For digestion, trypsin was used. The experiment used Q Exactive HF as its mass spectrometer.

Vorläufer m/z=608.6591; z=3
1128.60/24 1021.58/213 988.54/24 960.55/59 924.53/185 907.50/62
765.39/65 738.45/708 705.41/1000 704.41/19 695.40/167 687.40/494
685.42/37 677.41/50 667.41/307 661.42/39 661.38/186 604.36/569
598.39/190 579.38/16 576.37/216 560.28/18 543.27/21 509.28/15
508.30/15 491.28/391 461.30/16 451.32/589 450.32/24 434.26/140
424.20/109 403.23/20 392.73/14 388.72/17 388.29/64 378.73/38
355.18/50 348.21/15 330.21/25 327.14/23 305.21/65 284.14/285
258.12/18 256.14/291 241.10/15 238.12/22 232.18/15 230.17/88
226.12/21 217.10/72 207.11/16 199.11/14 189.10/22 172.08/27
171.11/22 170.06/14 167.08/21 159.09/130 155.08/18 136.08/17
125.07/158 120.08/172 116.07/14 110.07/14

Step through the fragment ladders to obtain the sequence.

Precursor neutral mass is 1822.955 Da (m/z 608.6591, charge state 3+).

y ladder, starting at 19.018 for water plus a proton, read from the C-terminus:
y1 451.32: +432.30 = K(+304.21)
y2 598.39: +147.07 = F
y3 765.39: +167.00 = S(+79.97)
Final y -> MH+: 1058.57 = a stretch that the mass alone does not identify

From a start of one proton (1.007), the b ions read from the N-terminal end:
b1 434.26: +433.25 = E with the terminal +304.21
b2 491.28: +57.02 = G
b3 604.36: +113.08 = L/I
b4 705.41: +101.05 = T
b6 988.54: +283.13 = a mass that would fit P + W

Joining the ladders at b 988.54 and y 765.39: 71.04 = A

Sequence with mass gaps: (tmtpro)-EGLT[283.13 Da]AS(ph)FK(tmtpro). L is written for L/I.

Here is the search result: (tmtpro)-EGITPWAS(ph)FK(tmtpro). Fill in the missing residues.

283.13 Da is PW, whose residues add up to 283.132.
The whole peptide comes to 1822.952 Da, against 1822.955 measured.

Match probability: 99%
Labelled peaks:
120.08 → imm(F)
159.09 → imm(W)
171.11 → internal GI
199.11 → internal TP
256.14 → internal PW-28
258.12 → internal WA
284.14 → internal PW
305.21 → intact tag
355.18 → internal PWA
434.26 → b1
451.32 → y1
491.28 → b2
560.28 → y6^2
576.37 → a3
598.39 → y2
604.36 → b3
667.41 → y3-98
677.41 → a4
687.40 → b4-18
705.41 → b4
738.45 → y4-98
765.39 → y3
924.53 → y5-98
960.55 → a6
988.54 → b6
1021.58 → y6-98
1128.60 → b8-98